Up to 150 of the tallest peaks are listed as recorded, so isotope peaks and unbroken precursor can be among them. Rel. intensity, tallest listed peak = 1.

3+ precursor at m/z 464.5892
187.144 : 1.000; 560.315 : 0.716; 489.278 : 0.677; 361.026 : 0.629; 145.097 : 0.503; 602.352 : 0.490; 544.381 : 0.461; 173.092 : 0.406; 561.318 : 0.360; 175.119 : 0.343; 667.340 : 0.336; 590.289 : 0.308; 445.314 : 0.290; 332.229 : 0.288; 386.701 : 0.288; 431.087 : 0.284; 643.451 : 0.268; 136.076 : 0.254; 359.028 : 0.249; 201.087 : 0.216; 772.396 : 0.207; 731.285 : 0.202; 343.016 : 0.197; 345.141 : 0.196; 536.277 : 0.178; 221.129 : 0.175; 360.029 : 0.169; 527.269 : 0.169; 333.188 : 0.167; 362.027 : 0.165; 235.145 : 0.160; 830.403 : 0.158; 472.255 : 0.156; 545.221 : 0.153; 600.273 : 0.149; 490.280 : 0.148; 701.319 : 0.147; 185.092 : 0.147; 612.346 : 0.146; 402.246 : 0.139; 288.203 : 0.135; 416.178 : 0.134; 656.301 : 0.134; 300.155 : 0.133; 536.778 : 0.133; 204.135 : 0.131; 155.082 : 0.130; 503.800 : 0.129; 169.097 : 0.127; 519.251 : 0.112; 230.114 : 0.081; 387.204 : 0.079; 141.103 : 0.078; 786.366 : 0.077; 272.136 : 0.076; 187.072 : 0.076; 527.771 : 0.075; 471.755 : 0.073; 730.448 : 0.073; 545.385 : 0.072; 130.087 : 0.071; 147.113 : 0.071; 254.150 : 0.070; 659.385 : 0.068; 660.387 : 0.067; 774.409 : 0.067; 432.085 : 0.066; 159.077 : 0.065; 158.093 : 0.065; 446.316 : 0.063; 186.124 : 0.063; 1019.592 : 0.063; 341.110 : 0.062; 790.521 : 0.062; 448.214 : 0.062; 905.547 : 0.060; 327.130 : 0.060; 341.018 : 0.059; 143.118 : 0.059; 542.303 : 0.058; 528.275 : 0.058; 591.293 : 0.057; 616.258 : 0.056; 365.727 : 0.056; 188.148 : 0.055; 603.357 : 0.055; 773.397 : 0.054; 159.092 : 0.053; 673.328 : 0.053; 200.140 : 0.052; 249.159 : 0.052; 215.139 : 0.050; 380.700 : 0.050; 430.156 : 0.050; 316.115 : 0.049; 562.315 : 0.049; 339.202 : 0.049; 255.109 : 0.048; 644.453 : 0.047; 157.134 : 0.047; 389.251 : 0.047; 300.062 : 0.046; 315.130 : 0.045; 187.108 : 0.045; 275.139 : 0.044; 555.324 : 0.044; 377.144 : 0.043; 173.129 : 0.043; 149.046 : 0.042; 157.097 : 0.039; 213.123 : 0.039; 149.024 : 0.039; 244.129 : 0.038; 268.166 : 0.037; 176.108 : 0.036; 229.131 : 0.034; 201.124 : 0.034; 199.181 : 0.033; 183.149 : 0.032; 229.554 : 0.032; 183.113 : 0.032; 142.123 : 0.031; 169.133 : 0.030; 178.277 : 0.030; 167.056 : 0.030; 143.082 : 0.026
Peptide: TAAENDFVVLKK(cam)
Certainty: 40%
Lower-ranked matches: TAAENDFVVLK(cam)K (30%)
Same sequence; the site is what is uncertain.
Neutral mass: 1390.746 Da
Ions assigned for the leading candidate: a2 (145.097); b2-H2O (155.082); b2 (173.092); y1-H2O (186.124); y1-NH3 (187.108); y1 (204.135); b3 (244.129); y2 (332.229); y3 (445.314); y3 M+1 (446.316); y4 (544.381); y4 M+1 (545.385); y5 (643.451); y5 M+1 (644.453); y6 (790.521); y7 (905.547); y8 (1019.592)

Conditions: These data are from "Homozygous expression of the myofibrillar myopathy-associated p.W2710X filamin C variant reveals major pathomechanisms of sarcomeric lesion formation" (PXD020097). The specimen is from Mus musculus. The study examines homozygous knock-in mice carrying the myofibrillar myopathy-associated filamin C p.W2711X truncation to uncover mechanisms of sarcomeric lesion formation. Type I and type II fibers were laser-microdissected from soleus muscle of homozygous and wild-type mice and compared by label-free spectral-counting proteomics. Recorded for this sample: material: soleus muscle fiber sarcoplasm, laser-microdissected; extract: tryptic digest. Proteins were proteolysed with trypsin. The mass spectrometer was Q Exactive.